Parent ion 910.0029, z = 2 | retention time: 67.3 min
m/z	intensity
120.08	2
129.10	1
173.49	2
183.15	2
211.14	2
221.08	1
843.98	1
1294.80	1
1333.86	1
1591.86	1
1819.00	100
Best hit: PLASKLNKVTQLTGFSD (tentative)
Precursor neutral mass: 1817.991 Da
Peak labels:
221.08 y2
211.14 b2
1591.86 y15-17
183.15 a2
1819.00 parent
120.08 imm. F

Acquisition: The sample under study is from Homo sapiens. Recorded for this sample: run type: fraction series; strain: SK-N-MC expressing HLA-A*02:01; material: cells; health: Ewing sarcoma; treatment: untreated; extract: HLA class I peptides (bb7.2 immunoprecipitation); fraction: 3. The peptides were analyzed without enzymatic digestion. Analysis was carried out on Orbitrap Fusion.